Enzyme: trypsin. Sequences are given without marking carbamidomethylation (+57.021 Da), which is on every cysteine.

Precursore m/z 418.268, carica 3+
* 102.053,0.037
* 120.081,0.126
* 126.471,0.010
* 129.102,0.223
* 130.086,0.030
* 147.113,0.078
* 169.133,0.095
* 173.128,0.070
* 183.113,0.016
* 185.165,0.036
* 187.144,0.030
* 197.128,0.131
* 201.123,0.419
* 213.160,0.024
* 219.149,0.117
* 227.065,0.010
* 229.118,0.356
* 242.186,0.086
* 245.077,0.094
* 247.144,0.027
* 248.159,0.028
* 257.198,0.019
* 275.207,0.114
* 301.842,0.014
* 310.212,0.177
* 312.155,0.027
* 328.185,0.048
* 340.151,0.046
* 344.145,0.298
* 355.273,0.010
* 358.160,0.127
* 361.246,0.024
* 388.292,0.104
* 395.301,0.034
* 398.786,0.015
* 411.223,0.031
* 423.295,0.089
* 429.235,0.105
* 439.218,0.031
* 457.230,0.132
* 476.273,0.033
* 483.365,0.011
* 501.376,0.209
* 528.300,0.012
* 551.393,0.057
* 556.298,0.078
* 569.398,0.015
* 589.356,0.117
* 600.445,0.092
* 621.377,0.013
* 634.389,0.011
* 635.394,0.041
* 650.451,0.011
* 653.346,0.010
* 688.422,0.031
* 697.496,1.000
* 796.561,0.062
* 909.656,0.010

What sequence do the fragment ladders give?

The precursor has m/z 418.268 and charge 3+, which gives a neutral mass of 1251.782 Da.

Here is the y series, read from the C-terminus and starting from water plus a proton (19.018):
y1 147.113: +128.095 = K
y2 275.207: +128.094 = K
y3 388.292: +113.085 = L/I
y4 501.376: +113.084 = L/I
y5 600.445: +99.069 = V
y6 697.496: +97.051 = P
y7 796.561: +99.065 = V
y8 909.656: +113.095 = L/I
Going from the last y ion to the whole peptide (MH+): 343.13 = residues left unassigned

From a start of one proton (1.007), the b ions read from the N-terminal end:
b2 229.118: +228.111 = a gap consistent with D + L/I, or E + V, or M + P
b3 344.145: +115.027 = D
b4 457.230: +113.085 = L/I
b5 556.298: +99.068 = V
b6 653.346: +97.048 = P

Putting the steps together: [228.111]DLVPVLLKK. This is not a full sequence. Mass does not tell L from I, so L stands for either.

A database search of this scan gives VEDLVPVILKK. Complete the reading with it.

VE accounts for the 228.111 gap (calc. 228.111).
Total: 1251.780 Da calculated, 1251.782 Da from the precursor.

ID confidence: near certain
Marked peaks:
y(6)	697.496
a(2)	201.123
b(2)	229.118
b(3)	344.145
y(1)-H2O	129.102
y(4)	501.376
int LVP	310.212
b(4)	457.230
int VP	197.128
int EDL	358.160
y(2)	275.207
a(4)	429.235
y(3)	388.292
int VP-CO	169.133
int ED	245.077
y(5)	600.445
int PVIL	423.295
int LK	242.186
y(1)	147.113
b(5)	556.298
y(7)	796.561
int PVILK	551.393
int DLV	328.185
int EDL-H2O	340.151
int LV-CO	185.165
b(4)-H2O	439.218
y(1)-NH3	130.086
int LV	213.160
y(2)-H2O	257.198
y(7)++	398.786
a(5)	528.300
y(4)-H2O	483.365
int ED-H2O	227.065
int ILK	355.273
y(8)	909.656
b(6)	653.346